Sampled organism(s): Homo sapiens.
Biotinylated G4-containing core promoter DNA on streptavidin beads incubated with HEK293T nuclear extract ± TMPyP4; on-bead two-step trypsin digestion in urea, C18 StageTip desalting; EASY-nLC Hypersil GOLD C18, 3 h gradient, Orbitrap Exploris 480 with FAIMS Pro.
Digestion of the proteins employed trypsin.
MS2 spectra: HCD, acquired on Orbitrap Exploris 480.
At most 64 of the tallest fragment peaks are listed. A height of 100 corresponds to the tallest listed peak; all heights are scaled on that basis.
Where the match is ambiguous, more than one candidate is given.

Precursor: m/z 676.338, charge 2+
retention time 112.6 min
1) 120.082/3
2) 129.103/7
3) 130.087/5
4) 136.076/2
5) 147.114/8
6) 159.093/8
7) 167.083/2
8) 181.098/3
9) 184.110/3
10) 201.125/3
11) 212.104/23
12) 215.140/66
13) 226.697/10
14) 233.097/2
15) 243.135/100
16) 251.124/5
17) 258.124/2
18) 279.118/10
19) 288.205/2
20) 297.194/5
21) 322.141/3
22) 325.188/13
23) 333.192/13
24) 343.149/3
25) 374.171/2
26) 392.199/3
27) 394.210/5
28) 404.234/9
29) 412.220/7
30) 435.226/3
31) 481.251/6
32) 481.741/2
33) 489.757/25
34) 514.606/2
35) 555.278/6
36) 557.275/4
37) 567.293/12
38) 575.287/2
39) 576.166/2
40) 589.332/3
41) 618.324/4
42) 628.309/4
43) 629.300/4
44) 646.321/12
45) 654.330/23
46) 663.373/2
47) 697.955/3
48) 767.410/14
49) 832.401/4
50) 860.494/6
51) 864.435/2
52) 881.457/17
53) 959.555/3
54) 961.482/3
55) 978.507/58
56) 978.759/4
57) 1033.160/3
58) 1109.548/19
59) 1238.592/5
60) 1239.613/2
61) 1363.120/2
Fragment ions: y1-18 = 129.103 | y1-17 = 130.087 | immonium Y = 136.076 | y1 = 147.114 | immonium W = 159.093 | PN-28 internal = 184.110 | IS internal = 201.125 | PN internal = 212.104 | a2 = 215.140 | b2 = 243.135 | AW internal = 258.124 | SYA internal = 322.141 | PNI internal = 325.188 | y2 = 333.192 | b3 = 374.171 | y3 = 404.234 | PNIS internal = 412.220 | ISYA internal = 435.226 | y8-17^2 = 481.251 | y8^2 = 489.757 | y9^2 = 555.278 | y4 = 567.293 | PNISY internal = 575.287 | PNISYA internal = 646.321 | y5 = 654.330 | y6 = 767.410 | y7-17 = 864.435 | y7 = 881.457 | y8-17 = 961.482 | y8 = 978.507 | y9 = 1109.548 | y10 = 1238.592
Hits:
- IEMPNISYAWK 99%
Modifications: none
Formula: C63H94N14O17S
Calculated monoisotopic mass: 1350.6642 Da
Explained intensity: 82%
Protein: Nucleolar RNA helicase 2 (DDX21, Q9NR30)
Neutral mass: 1350.661 Da
Specificity: one end was not made by the enzyme
Order not fixed by the main ion series: none